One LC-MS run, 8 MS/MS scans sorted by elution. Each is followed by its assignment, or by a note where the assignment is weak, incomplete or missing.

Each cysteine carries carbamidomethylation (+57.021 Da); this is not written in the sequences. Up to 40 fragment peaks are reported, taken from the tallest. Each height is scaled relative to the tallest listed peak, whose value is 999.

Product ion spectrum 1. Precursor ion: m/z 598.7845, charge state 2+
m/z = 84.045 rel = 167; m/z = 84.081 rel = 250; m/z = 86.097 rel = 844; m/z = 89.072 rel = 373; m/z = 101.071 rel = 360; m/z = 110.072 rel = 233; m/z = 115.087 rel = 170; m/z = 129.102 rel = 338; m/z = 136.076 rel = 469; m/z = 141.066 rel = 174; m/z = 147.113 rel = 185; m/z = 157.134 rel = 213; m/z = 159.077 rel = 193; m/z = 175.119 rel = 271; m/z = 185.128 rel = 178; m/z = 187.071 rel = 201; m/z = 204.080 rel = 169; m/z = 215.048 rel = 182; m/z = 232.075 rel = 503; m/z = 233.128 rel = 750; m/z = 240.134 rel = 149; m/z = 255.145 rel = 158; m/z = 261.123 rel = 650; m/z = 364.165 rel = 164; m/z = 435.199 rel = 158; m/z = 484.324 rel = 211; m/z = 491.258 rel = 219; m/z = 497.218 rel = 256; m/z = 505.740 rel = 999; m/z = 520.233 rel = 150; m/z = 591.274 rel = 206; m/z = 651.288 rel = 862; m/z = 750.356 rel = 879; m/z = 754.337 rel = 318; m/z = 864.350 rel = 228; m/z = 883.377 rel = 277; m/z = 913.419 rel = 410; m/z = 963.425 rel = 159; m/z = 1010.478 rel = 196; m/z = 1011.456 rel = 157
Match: IAQEYAEESR picked at isotope +1 [0.99]
Molecular formula: C50H78N14O20
Theoretical neutral mass: 1194.5517 Da
Precursor neutral mass: 1195.554 Da (M+1 peak)
Interpreted peaks:
m/z = 84.045 rel = 167 ann = immonium E-18; m/z = 84.081 rel = 250 ann = none; m/z = 86.097 rel = 844 ann = immonium L/I; m/z = 89.072 rel = 373 ann = none; m/z = 101.071 rel = 360 ann = immonium Q; m/z = 110.072 rel = 233 ann = none; m/z = 115.087 rel = 170 ann = none; m/z = 129.102 rel = 338 ann = none; m/z = 136.076 rel = 469 ann = immonium Y; m/z = 141.066 rel = 174 ann = none; m/z = 147.113 rel = 185 ann = none; m/z = 157.134 rel = 213 ann = a2; m/z = 159.077 rel = 193 ann = none; m/z = 175.119 rel = 271 ann = y1; m/z = 185.128 rel = 178 ann = b2; m/z = 187.071 rel = 201 ann = none; m/z = 204.080 rel = 169 ann = none; m/z = 215.048 rel = 182 ann = none; m/z = 232.075 rel = 503 ann = none; m/z = 233.128 rel = 750 ann = none; m/z = 240.134 rel = 149 ann = none; m/z = 255.145 rel = 158 ann = none; m/z = 261.123 rel = 650 ann = none; m/z = 364.165 rel = 164 ann = none; m/z = 435.199 rel = 158 ann = none; m/z = 484.324 rel = 211 ann = none; m/z = 491.258 rel = 219 ann = none; m/z = 497.218 rel = 256 ann = y8-18^2; m/z = 505.740 rel = 999 ann = none; m/z = 520.233 rel = 150 ann = y4; m/z = 591.274 rel = 206 ann = y5; m/z = 651.288 rel = 862 ann = none; m/z = 750.356 rel = 879 ann = none; m/z = 754.337 rel = 318 ann = y6; m/z = 864.350 rel = 228 ann = none; m/z = 883.377 rel = 277 ann = y7; m/z = 913.419 rel = 410 ann = none; m/z = 963.425 rel = 159 ann = none; m/z = 1010.478 rel = 196 ann = none; m/z = 1011.456 rel = 157 ann = none

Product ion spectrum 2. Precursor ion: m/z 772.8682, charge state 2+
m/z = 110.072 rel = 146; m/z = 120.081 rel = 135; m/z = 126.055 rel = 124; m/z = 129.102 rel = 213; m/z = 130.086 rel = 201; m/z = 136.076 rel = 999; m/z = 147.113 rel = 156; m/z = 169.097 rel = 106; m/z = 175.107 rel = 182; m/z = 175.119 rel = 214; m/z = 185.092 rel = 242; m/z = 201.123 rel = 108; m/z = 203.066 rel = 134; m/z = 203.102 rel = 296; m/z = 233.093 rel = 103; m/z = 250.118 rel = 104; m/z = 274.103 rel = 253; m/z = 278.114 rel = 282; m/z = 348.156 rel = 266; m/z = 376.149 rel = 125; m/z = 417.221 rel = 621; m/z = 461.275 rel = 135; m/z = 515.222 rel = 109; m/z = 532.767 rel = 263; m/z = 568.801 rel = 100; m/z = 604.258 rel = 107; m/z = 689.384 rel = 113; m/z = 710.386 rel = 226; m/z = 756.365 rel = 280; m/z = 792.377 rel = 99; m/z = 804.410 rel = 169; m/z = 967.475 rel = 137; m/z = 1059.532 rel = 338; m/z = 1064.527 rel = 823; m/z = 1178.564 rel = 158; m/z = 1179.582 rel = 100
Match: TTYNPYDLDSVQK picked at isotope +1 [0.99]
Molecular formula: C68H102N16O25
Theoretical neutral mass: 1542.7202 Da
Precursor neutral mass: 1543.722 Da (M+1 peak)
Interpreted peaks:
m/z = 110.072 rel = 146 ann = none; m/z = 120.081 rel = 135 ann = none; m/z = 126.055 rel = 124 ann = none; m/z = 129.102 rel = 213 ann = y1-18; m/z = 130.086 rel = 201 ann = y1-17; m/z = 136.076 rel = 999 ann = immonium Y; m/z = 147.113 rel = 156 ann = y1; m/z = 169.097 rel = 106 ann = none; m/z = 175.107 rel = 182 ann = a2; m/z = 175.119 rel = 214 ann = none; m/z = 185.092 rel = 242 ann = b2-18; m/z = 201.123 rel = 108 ann = none; m/z = 203.066 rel = 134 ann = internal DS; m/z = 203.102 rel = 296 ann = b2; m/z = 233.093 rel = 103 ann = none; m/z = 250.118 rel = 104 ann = internal YN-28; m/z = 274.103 rel = 253 ann = none; m/z = 278.114 rel = 282 ann = internal YN; m/z = 348.156 rel = 266 ann = b3-18; m/z = 376.149 rel = 125 ann = internal PYD; m/z = 417.221 rel = 621 ann = none; m/z = 461.275 rel = 135 ann = y4; m/z = 515.222 rel = 109 ann = none; m/z = 532.767 rel = 263 ann = y9^2; m/z = 568.801 rel = 100 ann = none; m/z = 604.258 rel = 107 ann = internal PYDLD; m/z = 689.384 rel = 113 ann = y6; m/z = 710.386 rel = 226 ann = none; m/z = 756.365 rel = 280 ann = none; m/z = 792.377 rel = 99 ann = none; m/z = 804.410 rel = 169 ann = y7; m/z = 967.475 rel = 137 ann = y8; m/z = 1059.532 rel = 338 ann = none; m/z = 1064.527 rel = 823 ann = y9; m/z = 1178.564 rel = 158 ann = y10; m/z = 1179.582 rel = 100 ann = none

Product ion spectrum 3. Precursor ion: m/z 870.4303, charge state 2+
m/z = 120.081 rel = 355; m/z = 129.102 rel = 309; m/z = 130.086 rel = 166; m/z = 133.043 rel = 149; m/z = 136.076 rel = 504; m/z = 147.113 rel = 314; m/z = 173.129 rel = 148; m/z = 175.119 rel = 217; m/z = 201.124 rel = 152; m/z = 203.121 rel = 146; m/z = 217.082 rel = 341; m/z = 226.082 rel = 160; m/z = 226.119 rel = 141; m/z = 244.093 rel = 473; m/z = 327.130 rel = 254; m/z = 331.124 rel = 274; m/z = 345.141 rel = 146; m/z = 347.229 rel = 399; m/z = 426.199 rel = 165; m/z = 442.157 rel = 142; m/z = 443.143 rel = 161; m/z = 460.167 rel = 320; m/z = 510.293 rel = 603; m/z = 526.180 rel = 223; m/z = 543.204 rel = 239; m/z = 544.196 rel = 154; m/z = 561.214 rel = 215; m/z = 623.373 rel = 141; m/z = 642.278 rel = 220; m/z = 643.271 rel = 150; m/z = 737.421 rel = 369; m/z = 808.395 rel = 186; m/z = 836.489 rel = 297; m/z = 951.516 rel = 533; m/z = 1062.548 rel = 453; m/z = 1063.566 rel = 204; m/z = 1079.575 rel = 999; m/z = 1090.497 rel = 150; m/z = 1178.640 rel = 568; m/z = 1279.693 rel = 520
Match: TDNETVQDVNIYSLK picked at isotope +1 [0.99]
Molecular formula: C74H119N19O29
Theoretical neutral mass: 1737.8421 Da
Precursor neutral mass: 1738.846 Da (M+1 peak)
Interpreted peaks:
m/z = 120.081 rel = 355 ann = none; m/z = 129.102 rel = 309 ann = y1-18; m/z = 130.086 rel = 166 ann = y1-17; m/z = 133.043 rel = 149 ann = none; m/z = 136.076 rel = 504 ann = immonium Y; m/z = 147.113 rel = 314 ann = y1; m/z = 173.129 rel = 148 ann = internal TV-28; m/z = 175.119 rel = 217 ann = none; m/z = 201.124 rel = 152 ann = internal TV; m/z = 203.121 rel = 146 ann = none; m/z = 217.082 rel = 341 ann = b2; m/z = 226.082 rel = 160 ann = internal NE-18; m/z = 226.119 rel = 141 ann = none; m/z = 244.093 rel = 473 ann = internal NE; m/z = 327.130 rel = 254 ann = internal NET-18; m/z = 331.124 rel = 274 ann = b3; m/z = 345.141 rel = 146 ann = internal NET; m/z = 347.229 rel = 399 ann = y3; m/z = 426.199 rel = 165 ann = none; m/z = 442.157 rel = 142 ann = b4-18; m/z = 443.143 rel = 161 ann = b4-17; m/z = 460.167 rel = 320 ann = b4; m/z = 510.293 rel = 603 ann = y4; m/z = 526.180 rel = 223 ann = none; m/z = 543.204 rel = 239 ann = b5-18; m/z = 544.196 rel = 154 ann = none; m/z = 561.214 rel = 215 ann = b5; m/z = 623.373 rel = 141 ann = y5; m/z = 642.278 rel = 220 ann = b6-18; m/z = 643.271 rel = 150 ann = none; m/z = 737.421 rel = 369 ann = y6; m/z = 808.395 rel = 186 ann = none; m/z = 836.489 rel = 297 ann = y7; m/z = 951.516 rel = 533 ann = y8; m/z = 1062.548 rel = 453 ann = y9-17; m/z = 1063.566 rel = 204 ann = none; m/z = 1079.575 rel = 999 ann = y9; m/z = 1090.497 rel = 150 ann = none; m/z = 1178.640 rel = 568 ann = y10; m/z = 1279.693 rel = 520 ann = y11

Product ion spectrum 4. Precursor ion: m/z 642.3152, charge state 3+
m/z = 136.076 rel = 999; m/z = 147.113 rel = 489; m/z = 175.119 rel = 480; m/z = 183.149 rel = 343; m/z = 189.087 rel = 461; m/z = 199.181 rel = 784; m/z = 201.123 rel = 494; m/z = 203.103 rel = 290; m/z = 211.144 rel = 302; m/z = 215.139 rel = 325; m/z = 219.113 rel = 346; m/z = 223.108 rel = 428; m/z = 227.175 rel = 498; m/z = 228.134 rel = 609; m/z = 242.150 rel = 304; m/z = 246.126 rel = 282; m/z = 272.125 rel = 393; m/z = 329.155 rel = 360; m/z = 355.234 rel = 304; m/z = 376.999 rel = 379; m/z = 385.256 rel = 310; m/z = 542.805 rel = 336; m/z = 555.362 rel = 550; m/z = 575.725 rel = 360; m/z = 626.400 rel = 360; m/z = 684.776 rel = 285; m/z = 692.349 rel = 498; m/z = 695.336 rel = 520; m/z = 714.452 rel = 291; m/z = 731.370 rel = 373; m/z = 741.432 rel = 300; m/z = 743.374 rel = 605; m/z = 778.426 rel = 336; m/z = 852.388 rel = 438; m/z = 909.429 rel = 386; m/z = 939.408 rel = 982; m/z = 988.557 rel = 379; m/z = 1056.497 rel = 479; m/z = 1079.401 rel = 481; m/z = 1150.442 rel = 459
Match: LLQCLDLQSCTDDTLK picked at isotope +2 [0.90]
Molecular formula: C79H135N21O30S2
Theoretical neutral mass: 1921.9125 Da
Precursor neutral mass: 1923.924 Da (M+2 peak)
Interpreted peaks:
m/z = 136.076 rel = 999 ann = none; m/z = 147.113 rel = 489 ann = y1; m/z = 175.119 rel = 480 ann = none; m/z = 183.149 rel = 343 ann = none; m/z = 189.087 rel = 461 ann = none; m/z = 199.181 rel = 784 ann = a2; m/z = 201.123 rel = 494 ann = none; m/z = 203.103 rel = 290 ann = none; m/z = 211.144 rel = 302 ann = none; m/z = 215.139 rel = 325 ann = none; m/z = 219.113 rel = 346 ann = none; m/z = 223.108 rel = 428 ann = none; m/z = 227.175 rel = 498 ann = b2; m/z = 228.134 rel = 609 ann = none; m/z = 242.150 rel = 304 ann = none; m/z = 246.126 rel = 282 ann = none; m/z = 272.125 rel = 393 ann = none; m/z = 329.155 rel = 360 ann = none; m/z = 355.234 rel = 304 ann = b3; m/z = 376.999 rel = 379 ann = none; m/z = 385.256 rel = 310 ann = none; m/z = 542.805 rel = 336 ann = none; m/z = 555.362 rel = 550 ann = none; m/z = 575.725 rel = 360 ann = none; m/z = 626.400 rel = 360 ann = none; m/z = 684.776 rel = 285 ann = none; m/z = 692.349 rel = 498 ann = y6; m/z = 695.336 rel = 520 ann = none; m/z = 714.452 rel = 291 ann = none; m/z = 731.370 rel = 373 ann = none; m/z = 741.432 rel = 300 ann = none; m/z = 743.374 rel = 605 ann = b6; m/z = 778.426 rel = 336 ann = none; m/z = 852.388 rel = 438 ann = none; m/z = 909.429 rel = 386 ann = none; m/z = 939.408 rel = 982 ann = y8; m/z = 988.557 rel = 379 ann = none; m/z = 1056.497 rel = 479 ann = none; m/z = 1079.401 rel = 481 ann = none; m/z = 1150.442 rel = 459 ann = none

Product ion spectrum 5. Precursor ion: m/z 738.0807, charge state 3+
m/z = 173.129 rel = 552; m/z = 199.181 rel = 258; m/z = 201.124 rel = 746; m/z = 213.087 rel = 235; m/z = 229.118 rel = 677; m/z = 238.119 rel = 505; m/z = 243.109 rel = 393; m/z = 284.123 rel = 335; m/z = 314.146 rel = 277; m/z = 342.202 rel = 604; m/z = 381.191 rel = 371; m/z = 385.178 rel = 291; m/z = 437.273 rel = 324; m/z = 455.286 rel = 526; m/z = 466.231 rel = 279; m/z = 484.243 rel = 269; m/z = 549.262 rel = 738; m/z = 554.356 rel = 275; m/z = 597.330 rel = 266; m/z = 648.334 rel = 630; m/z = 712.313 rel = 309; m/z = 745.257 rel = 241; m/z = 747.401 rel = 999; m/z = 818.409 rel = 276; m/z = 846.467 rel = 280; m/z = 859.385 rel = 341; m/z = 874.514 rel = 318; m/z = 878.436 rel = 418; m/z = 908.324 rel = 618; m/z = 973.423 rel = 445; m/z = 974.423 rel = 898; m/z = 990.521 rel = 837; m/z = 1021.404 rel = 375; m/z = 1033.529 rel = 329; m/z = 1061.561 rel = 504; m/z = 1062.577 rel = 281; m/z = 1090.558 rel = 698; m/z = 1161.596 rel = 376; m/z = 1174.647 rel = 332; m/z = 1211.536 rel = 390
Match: EVIIVPADTVIAGSVVVSNSGGK picked at isotope +1 [0.99]
Molecular formula: C97H167N25O33
Theoretical neutral mass: 2210.2158 Da
Precursor neutral mass: 2211.220 Da (M+1 peak)
Interpreted peaks:
m/z = 173.129 rel = 552 ann = none; m/z = 199.181 rel = 258 ann = none; m/z = 201.124 rel = 746 ann = a2; m/z = 213.087 rel = 235 ann = none; m/z = 229.118 rel = 677 ann = b2; m/z = 238.119 rel = 505 ann = none; m/z = 243.109 rel = 393 ann = none; m/z = 284.123 rel = 335 ann = internal PAD; m/z = 314.146 rel = 277 ann = none; m/z = 342.202 rel = 604 ann = b3; m/z = 381.191 rel = 371 ann = none; m/z = 385.178 rel = 291 ann = none; m/z = 437.273 rel = 324 ann = b4-18; m/z = 455.286 rel = 526 ann = b4; m/z = 466.231 rel = 279 ann = none; m/z = 484.243 rel = 269 ann = internal PADTV; m/z = 549.262 rel = 738 ann = y6; m/z = 554.356 rel = 275 ann = b5; m/z = 597.330 rel = 266 ann = none; m/z = 648.334 rel = 630 ann = y7; m/z = 712.313 rel = 309 ann = none; m/z = 745.257 rel = 241 ann = none; m/z = 747.401 rel = 999 ann = y8; m/z = 818.409 rel = 276 ann = none; m/z = 846.467 rel = 280 ann = y9; m/z = 859.385 rel = 341 ann = none; m/z = 874.514 rel = 318 ann = none; m/z = 878.436 rel = 418 ann = none; m/z = 908.324 rel = 618 ann = none; m/z = 973.423 rel = 445 ann = none; m/z = 974.423 rel = 898 ann = none; m/z = 990.521 rel = 837 ann = y11; m/z = 1021.404 rel = 375 ann = none; m/z = 1033.529 rel = 329 ann = none; m/z = 1061.561 rel = 504 ann = y12; m/z = 1062.577 rel = 281 ann = none; m/z = 1090.558 rel = 698 ann = none; m/z = 1161.596 rel = 376 ann = none; m/z = 1174.647 rel = 332 ann = y13; m/z = 1211.536 rel = 390 ann = none

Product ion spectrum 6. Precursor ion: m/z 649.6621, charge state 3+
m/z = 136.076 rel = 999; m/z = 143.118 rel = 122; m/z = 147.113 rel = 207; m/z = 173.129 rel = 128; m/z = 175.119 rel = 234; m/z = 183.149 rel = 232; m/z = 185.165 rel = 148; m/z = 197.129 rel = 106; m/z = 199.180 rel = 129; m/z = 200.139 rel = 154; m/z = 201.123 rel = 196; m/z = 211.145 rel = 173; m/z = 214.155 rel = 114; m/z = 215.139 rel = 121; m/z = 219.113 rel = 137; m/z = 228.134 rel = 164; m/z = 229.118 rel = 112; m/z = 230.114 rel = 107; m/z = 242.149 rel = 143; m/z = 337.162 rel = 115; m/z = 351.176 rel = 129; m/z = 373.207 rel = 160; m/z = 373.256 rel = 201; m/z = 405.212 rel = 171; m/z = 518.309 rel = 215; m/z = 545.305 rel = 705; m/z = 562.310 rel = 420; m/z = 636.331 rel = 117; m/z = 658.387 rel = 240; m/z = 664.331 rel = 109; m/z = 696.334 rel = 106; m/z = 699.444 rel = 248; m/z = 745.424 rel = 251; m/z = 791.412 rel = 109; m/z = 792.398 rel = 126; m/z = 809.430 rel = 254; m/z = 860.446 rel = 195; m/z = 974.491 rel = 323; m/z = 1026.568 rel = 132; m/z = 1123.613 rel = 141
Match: QLYYQLYNDSLGDVVR picked at isotope +1 [0.99]
Molecular formula: C88H132N22O28
Theoretical neutral mass: 1944.9581 Da
Precursor neutral mass: 1945.964 Da (M+1 peak)
Interpreted peaks:
m/z = 136.076 rel = 999 ann = immonium Y; m/z = 143.118 rel = 122 ann = none; m/z = 147.113 rel = 207 ann = none; m/z = 173.129 rel = 128 ann = internal SL-28; m/z = 175.119 rel = 234 ann = y1; m/z = 183.149 rel = 232 ann = none; m/z = 185.165 rel = 148 ann = none; m/z = 197.129 rel = 106 ann = none; m/z = 199.180 rel = 129 ann = none; m/z = 200.139 rel = 154 ann = none; m/z = 201.123 rel = 196 ann = internal SL; m/z = 211.145 rel = 173 ann = none; m/z = 214.155 rel = 114 ann = a2; m/z = 215.139 rel = 121 ann = none; m/z = 219.113 rel = 137 ann = none; m/z = 228.134 rel = 164 ann = none; m/z = 229.118 rel = 112 ann = none; m/z = 230.114 rel = 107 ann = none; m/z = 242.149 rel = 143 ann = b2; m/z = 337.162 rel = 115 ann = none; m/z = 351.176 rel = 129 ann = none; m/z = 373.207 rel = 160 ann = none; m/z = 373.256 rel = 201 ann = y3; m/z = 405.212 rel = 171 ann = b3; m/z = 518.309 rel = 215 ann = none; m/z = 545.305 rel = 705 ann = y5; m/z = 562.310 rel = 420 ann = none; m/z = 636.331 rel = 117 ann = none; m/z = 658.387 rel = 240 ann = y6; m/z = 664.331 rel = 109 ann = none; m/z = 696.334 rel = 106 ann = b5; m/z = 699.444 rel = 248 ann = none; m/z = 745.424 rel = 251 ann = y7; m/z = 791.412 rel = 109 ann = b6-18; m/z = 792.398 rel = 126 ann = b6-17; m/z = 809.430 rel = 254 ann = none; m/z = 860.446 rel = 195 ann = y8; m/z = 974.491 rel = 323 ann = y9; m/z = 1026.568 rel = 132 ann = none; m/z = 1123.613 rel = 141 ann = none

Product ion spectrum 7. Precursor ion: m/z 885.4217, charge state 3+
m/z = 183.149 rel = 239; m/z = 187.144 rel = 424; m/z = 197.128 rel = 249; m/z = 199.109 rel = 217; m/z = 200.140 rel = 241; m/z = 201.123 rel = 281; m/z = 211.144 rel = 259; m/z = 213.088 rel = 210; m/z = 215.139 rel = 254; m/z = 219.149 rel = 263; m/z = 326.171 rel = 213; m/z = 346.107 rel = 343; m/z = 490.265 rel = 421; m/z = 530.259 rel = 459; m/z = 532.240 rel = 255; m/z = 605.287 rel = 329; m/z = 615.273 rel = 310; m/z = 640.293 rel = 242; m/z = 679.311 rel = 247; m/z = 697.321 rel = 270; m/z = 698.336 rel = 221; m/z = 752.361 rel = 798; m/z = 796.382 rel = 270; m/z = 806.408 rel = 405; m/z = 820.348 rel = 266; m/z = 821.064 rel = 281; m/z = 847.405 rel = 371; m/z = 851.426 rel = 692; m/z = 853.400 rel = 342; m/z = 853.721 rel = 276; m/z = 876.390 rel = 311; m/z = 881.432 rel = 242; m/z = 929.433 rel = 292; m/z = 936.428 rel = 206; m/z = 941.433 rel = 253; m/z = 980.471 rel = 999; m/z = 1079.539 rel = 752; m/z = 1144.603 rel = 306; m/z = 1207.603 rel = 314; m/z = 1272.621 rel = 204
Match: VFTYDAVYPSNSTQVEVFDESVR picked at isotope +2 [0.99]
Molecular formula: C119H174N28O41
Theoretical neutral mass: 2651.2391 Da
Precursor neutral mass: 2653.243 Da (M+2 peak)
Interpreted peaks:
m/z = 183.149 rel = 239 ann = none; m/z = 187.144 rel = 424 ann = none; m/z = 197.128 rel = 249 ann = none; m/z = 199.109 rel = 217 ann = none; m/z = 200.140 rel = 241 ann = none; m/z = 201.123 rel = 281 ann = none; m/z = 211.144 rel = 259 ann = none; m/z = 213.088 rel = 210 ann = none; m/z = 215.139 rel = 254 ann = none; m/z = 219.149 rel = 263 ann = a2; m/z = 326.171 rel = 213 ann = none; m/z = 346.107 rel = 343 ann = none; m/z = 490.265 rel = 421 ann = y4; m/z = 530.259 rel = 459 ann = none; m/z = 532.240 rel = 255 ann = none; m/z = 605.287 rel = 329 ann = y5; m/z = 615.273 rel = 310 ann = internal PSNSTQ; m/z = 640.293 rel = 242 ann = none; m/z = 679.311 rel = 247 ann = b6-18; m/z = 697.321 rel = 270 ann = b6; m/z = 698.336 rel = 221 ann = y12^2; m/z = 752.361 rel = 798 ann = y6; m/z = 796.382 rel = 270 ann = b7; m/z = 806.408 rel = 405 ann = none; m/z = 820.348 rel = 266 ann = none; m/z = 821.064 rel = 281 ann = none; m/z = 847.405 rel = 371 ann = y15^2; m/z = 851.426 rel = 692 ann = y7; m/z = 853.400 rel = 342 ann = none; m/z = 853.721 rel = 276 ann = none; m/z = 876.390 rel = 311 ann = none; m/z = 881.432 rel = 242 ann = none; m/z = 929.433 rel = 292 ann = none; m/z = 936.428 rel = 206 ann = none; m/z = 941.433 rel = 253 ann = b8-18; m/z = 980.471 rel = 999 ann = y8; m/z = 1079.539 rel = 752 ann = y9; m/z = 1144.603 rel = 306 ann = none; m/z = 1207.603 rel = 314 ann = y10; m/z = 1272.621 rel = 204 ann = none

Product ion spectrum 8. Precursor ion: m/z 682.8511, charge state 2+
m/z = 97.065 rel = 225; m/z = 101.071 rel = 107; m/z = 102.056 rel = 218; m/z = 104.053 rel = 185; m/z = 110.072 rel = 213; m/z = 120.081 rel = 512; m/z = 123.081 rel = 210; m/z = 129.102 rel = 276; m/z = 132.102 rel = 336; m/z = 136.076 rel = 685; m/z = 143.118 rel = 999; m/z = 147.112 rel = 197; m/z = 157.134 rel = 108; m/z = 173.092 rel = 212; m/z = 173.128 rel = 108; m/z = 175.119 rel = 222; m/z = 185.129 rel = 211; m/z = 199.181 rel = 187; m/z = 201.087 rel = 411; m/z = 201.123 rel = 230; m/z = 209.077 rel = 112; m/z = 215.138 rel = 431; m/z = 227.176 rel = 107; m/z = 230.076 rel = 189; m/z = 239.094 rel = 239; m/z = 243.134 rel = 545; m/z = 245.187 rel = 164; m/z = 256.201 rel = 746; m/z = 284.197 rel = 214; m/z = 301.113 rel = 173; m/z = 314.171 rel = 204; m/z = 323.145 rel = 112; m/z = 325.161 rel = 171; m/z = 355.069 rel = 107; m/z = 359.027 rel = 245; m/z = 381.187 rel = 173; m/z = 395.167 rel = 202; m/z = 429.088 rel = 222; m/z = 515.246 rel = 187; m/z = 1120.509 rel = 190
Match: AELEYTLDNALL [0.70]
Precursor neutral mass: 1363.688 Da
Interpreted peaks:
m/z = 97.065 rel = 225 ann = none; m/z = 101.071 rel = 107 ann = none; m/z = 102.056 rel = 218 ann = immonium E; m/z = 104.053 rel = 185 ann = none; m/z = 110.072 rel = 213 ann = none; m/z = 120.081 rel = 512 ann = none; m/z = 123.081 rel = 210 ann = none; m/z = 129.102 rel = 276 ann = none; m/z = 132.102 rel = 336 ann = y1; m/z = 136.076 rel = 685 ann = immonium Y; m/z = 143.118 rel = 999 ann = none; m/z = 147.112 rel = 197 ann = none; m/z = 157.134 rel = 108 ann = none; m/z = 173.092 rel = 212 ann = a2; m/z = 173.128 rel = 108 ann = none; m/z = 175.119 rel = 222 ann = none; m/z = 185.129 rel = 211 ann = none; m/z = 199.181 rel = 187 ann = none; m/z = 201.087 rel = 411 ann = b2; m/z = 201.123 rel = 230 ann = none; m/z = 209.077 rel = 112 ann = none; m/z = 215.138 rel = 431 ann = none; m/z = 227.176 rel = 107 ann = y2-18; m/z = 230.076 rel = 189 ann = none; m/z = 239.094 rel = 239 ann = none; m/z = 243.134 rel = 545 ann = none; m/z = 245.187 rel = 164 ann = y2; m/z = 256.201 rel = 746 ann = none; m/z = 284.197 rel = 214 ann = none; m/z = 301.113 rel = 173 ann = internal DNA; m/z = 314.171 rel = 204 ann = b3; m/z = 323.145 rel = 112 ann = none; m/z = 325.161 rel = 171 ann = none; m/z = 355.069 rel = 107 ann = none; m/z = 359.027 rel = 245 ann = none; m/z = 381.187 rel = 173 ann = none; m/z = 395.167 rel = 202 ann = none; m/z = 429.088 rel = 222 ann = none; m/z = 515.246 rel = 187 ann = none; m/z = 1120.509 rel = 190 ann = b10

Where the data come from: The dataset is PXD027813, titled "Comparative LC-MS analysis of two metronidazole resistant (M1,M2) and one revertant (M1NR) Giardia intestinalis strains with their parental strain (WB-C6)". Taxonomy: Giardia lamblia ATCC 50803. Sample details: material: trophozoite cells; medium: TYI-S-33; strain: WB-C6; genotype: parental, metronidazole sensitive. Digestion protease: trypsin. Instrument and fragmentation method: Q Exactive Plus, HCD.